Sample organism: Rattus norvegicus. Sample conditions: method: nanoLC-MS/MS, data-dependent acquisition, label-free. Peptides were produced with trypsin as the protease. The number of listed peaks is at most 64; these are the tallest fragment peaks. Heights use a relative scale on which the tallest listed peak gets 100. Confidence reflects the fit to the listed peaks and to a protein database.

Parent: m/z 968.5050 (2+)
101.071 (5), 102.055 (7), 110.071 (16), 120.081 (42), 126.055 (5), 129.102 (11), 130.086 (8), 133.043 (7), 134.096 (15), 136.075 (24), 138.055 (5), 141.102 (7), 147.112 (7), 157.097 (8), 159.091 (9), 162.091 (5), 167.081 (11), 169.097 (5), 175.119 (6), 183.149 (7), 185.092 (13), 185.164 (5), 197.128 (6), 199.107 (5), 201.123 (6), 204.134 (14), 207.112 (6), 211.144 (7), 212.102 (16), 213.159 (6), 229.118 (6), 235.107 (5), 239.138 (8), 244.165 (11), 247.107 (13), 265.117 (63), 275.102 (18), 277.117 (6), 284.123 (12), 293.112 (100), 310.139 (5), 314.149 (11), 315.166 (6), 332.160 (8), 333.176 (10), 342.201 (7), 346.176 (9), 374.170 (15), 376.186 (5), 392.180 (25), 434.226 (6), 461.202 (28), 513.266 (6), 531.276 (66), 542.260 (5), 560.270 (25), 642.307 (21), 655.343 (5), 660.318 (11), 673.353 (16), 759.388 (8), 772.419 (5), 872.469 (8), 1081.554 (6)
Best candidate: EYVLPSFEVLVEPTE[+57.0215]K [low, 40%]; alternatively none of these [low, 60%]
Peak identities:
101.071 5 n/a
102.055 7 a1
110.071 16 n/a
120.081 42 immonium F
126.055 5 n/a
129.102 11 y1-H2O
130.086 8 y1-NH3
133.043 7 n/a
134.096 15 n/a
136.075 24 immonium Y
138.055 5 n/a
141.102 7 n/a
147.112 7 y1
157.097 8 int PS-CO
159.091 9 n/a
162.091 5 n/a
167.081 11 int PS-H2O
169.097 5 n/a
175.119 6 n/a
183.149 7 int LP-CO
185.092 13 int PS
185.164 5 int VL-CO
197.128 6 n/a
199.107 5 int PT
201.123 6 int EV-CO
204.134 14 n/a
207.112 6 int SF-CO
211.144 7 int LP
212.102 16 n/a
213.159 6 int VL
229.118 6 int EV
235.107 5 int SF
239.138 8 n/a
244.165 11 n/a
247.107 13 n/a
265.117 63 a2
275.102 18 b2-H2O
277.117 6 int FE
284.123 12 n/a
293.112 100 b2
310.139 5 n/a
314.149 11 int PSF-H2O
315.166 6 y2-H2O
332.160 8 int PSF
333.176 10 y2
342.201 7 int EVL
346.176 9 n/a
374.170 15 b3-H2O
376.186 5 int FEV
392.180 25 b3
434.226 6 y3
461.202 28 int PSFE
513.266 6 y4-H2O
531.276 66 y4
542.260 5 n/a
560.270 25 int PSFEV
642.307 21 y5-H2O
655.343 5 n/a
660.318 11 y5
673.353 16 int PSFEVL
759.388 8 y6
772.419 5 n/a
872.469 8 y7
1081.554 6 n/a